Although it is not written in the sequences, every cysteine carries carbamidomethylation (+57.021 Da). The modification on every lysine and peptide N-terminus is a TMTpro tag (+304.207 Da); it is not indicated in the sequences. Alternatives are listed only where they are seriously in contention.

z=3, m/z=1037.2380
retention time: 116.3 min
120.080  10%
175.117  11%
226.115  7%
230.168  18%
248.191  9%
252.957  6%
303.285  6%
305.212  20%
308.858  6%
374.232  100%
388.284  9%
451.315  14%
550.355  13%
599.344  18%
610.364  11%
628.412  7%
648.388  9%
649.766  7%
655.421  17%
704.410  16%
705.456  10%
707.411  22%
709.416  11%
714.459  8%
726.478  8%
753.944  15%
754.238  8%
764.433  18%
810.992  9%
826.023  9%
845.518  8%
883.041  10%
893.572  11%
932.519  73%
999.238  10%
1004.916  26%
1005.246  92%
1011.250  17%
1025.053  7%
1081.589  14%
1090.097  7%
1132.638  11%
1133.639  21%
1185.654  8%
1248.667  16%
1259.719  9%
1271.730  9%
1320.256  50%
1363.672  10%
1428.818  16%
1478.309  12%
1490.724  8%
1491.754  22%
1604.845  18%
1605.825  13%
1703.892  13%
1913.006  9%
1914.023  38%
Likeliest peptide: S[Phospho]PPKVPIVIQDDSLPAGPPPQIR [probable]
Mods: phosphorylation on S1
Molecular formula: C126[13C]14H232N31[15N]4O41P
Calculated mass: 3108.7234 Da
Precursor error: -10.0 ppm
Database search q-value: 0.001
Precursor neutral mass: 3108.692 Da
Assigned peaks: 175.12 [y1], 610.36 [y5], 707.41 [y6], 764.43 [y7], 932.52 [y9], 1132.64 [y11], 599.34 [b5²⁺], 704.41 [b7²⁺], 753.94 [b8²⁺], 1081.59 [b4-NH3], 550.36 [b5-H3PO4²⁺], 655.42 [b7-H3PO4²⁺], 883.04 [b11-H3PO4²⁺], 226.12 [int PAG], 726.48 [int PPKV], 305.21 [whole tag]

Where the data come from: The study covers Homo sapiens and Bos taurus. Conditions of this sample: strain: Expi293; material: cell line tryptic peptides; treatment: pooled quench conditions; extract: phosphopeptide enriched (Zr IMAC); pooled channels: Tris, hydroxylamine, methylamine quench. The protease used was trypsin. Instrument: Orbitrap Ascend (fragmentation by HCD).